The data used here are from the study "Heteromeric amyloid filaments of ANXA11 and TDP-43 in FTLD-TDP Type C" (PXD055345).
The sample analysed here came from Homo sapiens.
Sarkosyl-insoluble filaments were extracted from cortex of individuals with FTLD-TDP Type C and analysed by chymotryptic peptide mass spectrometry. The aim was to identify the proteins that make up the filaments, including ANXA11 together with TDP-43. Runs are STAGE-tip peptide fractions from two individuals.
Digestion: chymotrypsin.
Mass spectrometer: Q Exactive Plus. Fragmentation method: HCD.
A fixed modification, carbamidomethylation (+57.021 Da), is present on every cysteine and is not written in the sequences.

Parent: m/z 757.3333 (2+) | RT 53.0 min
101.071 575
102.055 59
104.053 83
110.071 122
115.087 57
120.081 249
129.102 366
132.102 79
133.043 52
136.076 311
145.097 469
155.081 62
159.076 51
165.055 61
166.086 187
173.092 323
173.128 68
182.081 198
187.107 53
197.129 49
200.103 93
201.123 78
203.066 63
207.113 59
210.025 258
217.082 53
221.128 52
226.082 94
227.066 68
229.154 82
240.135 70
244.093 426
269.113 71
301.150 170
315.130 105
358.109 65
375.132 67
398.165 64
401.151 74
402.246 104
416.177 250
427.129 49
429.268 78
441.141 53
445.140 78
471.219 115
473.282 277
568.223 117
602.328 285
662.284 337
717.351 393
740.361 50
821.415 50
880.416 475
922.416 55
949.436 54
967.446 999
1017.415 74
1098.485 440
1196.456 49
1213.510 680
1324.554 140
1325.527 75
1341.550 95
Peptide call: TAQDMSYDEARNL, 99%
Calculated mass: 1512.6515 Da
Error: +0.4 ppm
Share of listed intensity explained: 67%
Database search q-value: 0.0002
Neutral mass: 1512.652 Da
Fragment matches: imm. Q at 101.071 | imm. E at 102.055 | imm. M at 104.053 | y1 at 132.102 | imm. Y at 136.076 | a2 at 145.097 | b2-H2O at 155.081 | b2 at 173.092 | internal AQ at 200.103 | internal QD at 244.093 | b3 at 301.150 | internal AQD at 315.130 | internal QDM at 375.132 | b4-H2O at 398.165 | y3 at 402.246 | b4 at 416.177 | y4 at 473.282 | y5 at 602.328 | y11-H2O²⁺ at 662.284 | y6 at 717.351 | y7 at 880.416 | y8-H2O at 949.436 | y8 at 967.446 | y9 at 1098.485 | y10 at 1213.510 | y11-NH3 at 1324.554